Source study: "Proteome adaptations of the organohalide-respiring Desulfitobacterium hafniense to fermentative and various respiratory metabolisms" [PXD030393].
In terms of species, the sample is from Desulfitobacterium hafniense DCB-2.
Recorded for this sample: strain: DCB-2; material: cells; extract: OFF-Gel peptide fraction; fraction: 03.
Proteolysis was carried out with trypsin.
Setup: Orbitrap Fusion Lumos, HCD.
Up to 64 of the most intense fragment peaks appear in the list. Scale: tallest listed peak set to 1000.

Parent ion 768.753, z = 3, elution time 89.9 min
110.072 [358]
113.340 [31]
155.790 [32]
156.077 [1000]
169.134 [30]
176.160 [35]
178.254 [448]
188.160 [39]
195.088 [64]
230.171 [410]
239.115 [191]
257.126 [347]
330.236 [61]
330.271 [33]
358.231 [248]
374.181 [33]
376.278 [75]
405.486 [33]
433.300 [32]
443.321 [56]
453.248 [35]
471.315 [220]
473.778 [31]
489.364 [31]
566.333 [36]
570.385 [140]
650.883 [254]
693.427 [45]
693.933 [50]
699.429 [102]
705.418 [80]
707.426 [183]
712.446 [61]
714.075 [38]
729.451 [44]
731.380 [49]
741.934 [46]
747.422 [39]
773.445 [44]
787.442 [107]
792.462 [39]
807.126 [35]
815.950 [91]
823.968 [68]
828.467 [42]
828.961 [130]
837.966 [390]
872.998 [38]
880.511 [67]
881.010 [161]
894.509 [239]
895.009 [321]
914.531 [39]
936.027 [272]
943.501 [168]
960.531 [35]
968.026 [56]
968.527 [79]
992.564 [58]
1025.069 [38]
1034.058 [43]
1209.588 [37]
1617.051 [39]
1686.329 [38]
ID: [+229.1629]-QIVEEDK[+229.1629]LC[+57.0215]TLM[+15.9949]ITH
How sure: very strong
Elemental formula: C94[13C]8H172N22[15N]2O31S2
Bond coverage: 14 of 14
Protein match: ABC transporter related (Dhaf_4551, B8FWQ4)
Location: 193-207
Measured neutral mass: 2303.237 Da
Specificity: one end was not made by the enzyme
Residues the ladder does not order: none
Ion assignments: 110.072 imm H | 156.077 y1+ | 230.171 whole tag | 239.115 y2-H2O+ | 257.126 y2+ | 330.236 a1+ | 358.231 b1+ | 443.321 a2+ | 453.248 y4-CH4SO+ | 471.315 b2+ | 566.333 y5-CH4SO+ | 570.385 b3+ | 650.883 b7++ | 699.429 b4+ | 707.426 b8++ | 731.380 y6+ | 747.422 parent-CH4SO+++ | 787.442 b9++ | 828.467 b5+ | 828.961 b10-H2O++ | 837.966 b10++ | 894.509 b11++ | 895.009 b11++ isotope | 943.501 b6+ | 968.026 b12++ | 968.527 b12++ isotope